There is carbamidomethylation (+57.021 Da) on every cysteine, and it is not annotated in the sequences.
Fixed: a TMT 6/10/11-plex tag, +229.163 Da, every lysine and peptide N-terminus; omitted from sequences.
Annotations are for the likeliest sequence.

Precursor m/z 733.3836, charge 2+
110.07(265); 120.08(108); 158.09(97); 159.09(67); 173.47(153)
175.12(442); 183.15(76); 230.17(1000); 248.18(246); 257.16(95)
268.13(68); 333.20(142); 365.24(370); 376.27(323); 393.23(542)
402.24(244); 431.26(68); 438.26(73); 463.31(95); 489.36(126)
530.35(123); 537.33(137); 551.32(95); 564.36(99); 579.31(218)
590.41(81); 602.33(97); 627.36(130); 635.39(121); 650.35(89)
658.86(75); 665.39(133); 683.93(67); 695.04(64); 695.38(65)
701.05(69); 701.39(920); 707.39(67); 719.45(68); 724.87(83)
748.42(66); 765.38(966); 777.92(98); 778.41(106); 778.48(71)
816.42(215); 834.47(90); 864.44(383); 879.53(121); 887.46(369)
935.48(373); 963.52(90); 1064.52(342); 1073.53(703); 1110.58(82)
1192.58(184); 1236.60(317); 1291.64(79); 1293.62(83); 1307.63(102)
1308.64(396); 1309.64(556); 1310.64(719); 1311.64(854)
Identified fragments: 175.12: y1 +R; 402.24: y3 +QV; 602.33: y5 +AE; 701.39: y6 +V; 816.42: y7 +D; 887.46: y8 +A; 1073.53: y9 +W; 393.23: b1 +Y; 579.31: b2 +W; 650.35: b3 +A; 765.38: b4 +D; 864.44: b5 +V; 935.48: b6 +A; 1064.52: b7 +E; 1192.58: b8 +Q; 1291.64: b9 +V; 158.09: y1-NH3; 257.16: y2-NH3; 365.24: a1; 551.32: a2; 724.87: precursor-NH3(2+); 159.09: immonium W; 230.17: intact tag
Peptide call: YWADVAEQVR
Probability: 0.99
Other possibilities: n/a
Chemical formula: C64[13C]4H101N16[15N]O19; Mass error: -2.6 ppm; Explained intensity: 54%; Cleavages seen: 9 of 9; Source protein: Lysophospholipase (CTHT_0060680, G0SF37); Residues: 229-238; Taxon: Chaetomium thermophilum; Observed mass: 1464.753 Da

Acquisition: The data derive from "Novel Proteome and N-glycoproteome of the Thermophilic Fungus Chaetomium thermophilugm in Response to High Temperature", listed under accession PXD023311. Taxonomy: Thermochaetoides thermophila. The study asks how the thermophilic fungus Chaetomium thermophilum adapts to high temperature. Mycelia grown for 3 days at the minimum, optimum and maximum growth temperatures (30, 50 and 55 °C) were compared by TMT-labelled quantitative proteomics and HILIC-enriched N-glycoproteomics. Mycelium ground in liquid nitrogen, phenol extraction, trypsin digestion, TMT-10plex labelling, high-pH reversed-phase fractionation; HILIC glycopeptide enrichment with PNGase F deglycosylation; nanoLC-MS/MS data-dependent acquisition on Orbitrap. Conditions of this sample: strain: CGMCC 3.17990; material: mycelium; medium: CCM medium; time: 3 days growth; temperature: 30, 50 and 55 °C mixed in one TMT set; fraction: 17. Cleavage enzyme: trypsin. The measurements used Q Exactive Plus as the mass spectrometer and HCD for fragmentation.